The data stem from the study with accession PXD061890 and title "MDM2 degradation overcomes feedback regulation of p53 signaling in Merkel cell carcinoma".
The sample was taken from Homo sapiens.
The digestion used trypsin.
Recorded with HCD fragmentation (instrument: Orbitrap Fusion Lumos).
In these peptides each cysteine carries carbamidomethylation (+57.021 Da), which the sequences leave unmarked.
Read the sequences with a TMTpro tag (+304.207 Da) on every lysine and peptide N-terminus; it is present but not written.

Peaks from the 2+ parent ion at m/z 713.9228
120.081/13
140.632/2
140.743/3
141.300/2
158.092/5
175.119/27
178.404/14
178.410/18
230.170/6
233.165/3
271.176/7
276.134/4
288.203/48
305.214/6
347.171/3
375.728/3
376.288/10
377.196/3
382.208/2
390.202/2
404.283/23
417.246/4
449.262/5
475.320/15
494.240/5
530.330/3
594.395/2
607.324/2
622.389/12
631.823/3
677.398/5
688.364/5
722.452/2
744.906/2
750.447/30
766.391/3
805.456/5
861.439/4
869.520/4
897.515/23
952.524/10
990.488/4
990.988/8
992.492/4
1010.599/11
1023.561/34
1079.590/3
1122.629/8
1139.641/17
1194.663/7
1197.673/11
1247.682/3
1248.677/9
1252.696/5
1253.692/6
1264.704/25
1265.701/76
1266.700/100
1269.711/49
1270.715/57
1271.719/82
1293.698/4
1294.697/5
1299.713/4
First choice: VAFQFIELR [very strong, 99%]
Modifications: only the fixed ones
Chemical formula: C62[13C]7H108N14[15N]2O16
Monoisotopic mass: 1425.8305 Da
Protein: TBC1 domain family member 8 (TBC1D8, O95759)
Fragment matches:
y1 175.119
y2 288.203
y3 417.246
y4 530.330
y5 677.398
y6 805.456
y7 952.524
y8 1023.561
b1 404.283
b2 475.320
b3 622.389
b4 750.447
b5 897.515
b6 1010.599
b7 1139.641
y1-17 158.092
y2-17 271.176
a1 376.288
a3 594.395
a4 722.452
a5 869.520
int. AFQ 347.171
int. FIE 390.202
int. AFQF 494.240
imm(F) 120.081
intact tag 305.214